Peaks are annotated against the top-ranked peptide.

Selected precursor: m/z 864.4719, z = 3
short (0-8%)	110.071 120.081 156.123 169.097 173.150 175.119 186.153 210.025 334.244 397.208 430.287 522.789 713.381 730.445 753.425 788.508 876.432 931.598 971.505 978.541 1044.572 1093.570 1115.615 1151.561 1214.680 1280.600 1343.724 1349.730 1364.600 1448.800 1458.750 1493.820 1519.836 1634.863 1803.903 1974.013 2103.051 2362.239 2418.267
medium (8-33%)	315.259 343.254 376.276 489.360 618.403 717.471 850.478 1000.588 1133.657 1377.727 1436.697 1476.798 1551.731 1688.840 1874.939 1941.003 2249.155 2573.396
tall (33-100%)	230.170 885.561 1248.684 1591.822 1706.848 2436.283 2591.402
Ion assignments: y1 (376.276); y2 (489.360); y3 (618.403); y4 (717.471); y5 (788.508); y6 (885.561); y7 (1000.588); y8 (1115.615); y9 (1214.680); y10 (1343.724); y11 (1458.750); y17 (2249.155); b1 (343.254); b2 (430.287); b5 (931.598); b7 (1133.657); b8 (1248.684); b9 (1377.727); b10 (1476.798); b11 (1591.822); b12 (1706.848); b13 (1803.903); b14 (1874.939); b15 (1974.013); b16 (2103.051); b12-H2O (1688.840); a1 (315.259); a9 (1349.730); a10 (1448.800); precursor (2591.402); int(PA) (169.097); int(PAVE) (397.208); cleaved tag (230.170)
Candidate peptides: {"(tmt)-ISSGK(tmt)SDDEVDDPAVELK(tmt)": "firm"}
Modified residues: a TMT 6/10/11-plex tag on the N-terminus, a TMT 6/10/11-plex tag on K5 and a TMT 6/10/11-plex tag on K18; Elemental formula: C103[13C]12H190N23[15N]3O40; Monoisotopic mass: 2590.3946 Da; Precursor error: -0.3 ppm; Explained intensity: 78%; Cleavages seen: 14 of 17; Organism: Homo sapiens; Precursor neutral mass: 2590.394 Da; Termini: one end was not made by the enzyme

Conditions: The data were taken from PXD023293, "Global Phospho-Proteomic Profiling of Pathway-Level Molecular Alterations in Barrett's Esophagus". The sample material stems from Homo sapiens. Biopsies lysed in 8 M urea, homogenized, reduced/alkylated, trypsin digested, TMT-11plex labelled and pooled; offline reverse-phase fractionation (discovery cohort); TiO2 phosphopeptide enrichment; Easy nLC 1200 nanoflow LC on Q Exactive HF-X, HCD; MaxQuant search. Sample conditions: material: esophageal biopsy; multiplexed: Barrett's esophagus, paired adjacent normal and non-Barrett's control biopsies. Digestion protease: trypsin. The peptides were measured on Q Exactive HF-X. Processing: isotope clusters collapsed and converted to charge 1; other peaks left as measured.